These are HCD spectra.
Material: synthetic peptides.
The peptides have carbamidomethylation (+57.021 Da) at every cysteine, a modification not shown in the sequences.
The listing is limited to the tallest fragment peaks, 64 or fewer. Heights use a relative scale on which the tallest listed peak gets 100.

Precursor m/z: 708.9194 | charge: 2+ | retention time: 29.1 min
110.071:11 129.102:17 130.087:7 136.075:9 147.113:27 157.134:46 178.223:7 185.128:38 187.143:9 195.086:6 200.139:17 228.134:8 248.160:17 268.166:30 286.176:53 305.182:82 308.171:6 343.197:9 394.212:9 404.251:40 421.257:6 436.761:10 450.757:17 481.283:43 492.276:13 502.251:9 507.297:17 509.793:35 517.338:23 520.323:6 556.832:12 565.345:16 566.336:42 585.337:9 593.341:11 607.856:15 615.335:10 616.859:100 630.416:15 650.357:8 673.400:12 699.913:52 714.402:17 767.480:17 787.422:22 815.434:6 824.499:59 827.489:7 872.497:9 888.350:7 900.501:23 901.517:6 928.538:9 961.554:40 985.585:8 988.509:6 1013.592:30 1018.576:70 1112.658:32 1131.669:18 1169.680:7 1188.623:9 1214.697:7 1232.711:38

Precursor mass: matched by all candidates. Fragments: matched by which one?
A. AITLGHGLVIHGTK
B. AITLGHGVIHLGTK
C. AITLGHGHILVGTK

The answer is C.

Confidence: secure, 99%
Interpreted peaks: [(147.113, "y1"), (248.160, "y2"), (305.182, "y3"), (404.251, "y4"), (517.338, "y5"), (630.416, "y6"), (767.480, "y7"), (824.499, "y8"), (961.554, "y9"), (481.283, "y9^2"), (1018.576, "y10"), (509.793, "y10^2"), (1131.669, "y11"), (566.336, "y11^2"), (1232.711, "y12"), (616.859, "y12^2"), (673.400, "y13^2"), (185.128, "b2"), (286.176, "b3"), (593.341, "b6"), (650.357, "b7"), (787.422, "b8"), (394.212, "b8^2"), (900.501, "b9"), (450.757, "b9^2"), (1013.592, "b10"), (507.297, "b10^2"), (1112.658, "b11"), (556.832, "b11^2"), (1169.680, "b12"), (585.337, "b12^2"), (129.102, "y1-H2O"), (130.087, "y1-NH3"), (1214.697, "y12-H2O"), (607.856, "y12-H2O^2"), (268.166, "b3-H2O"), (157.134, "a2"), (565.345, "a6"), (699.913, "precursor-H2O^2"), (195.086, "internal GH"), (308.171, "internal LGH"), (421.257, "internal GHIL"), (110.071, "imm H")]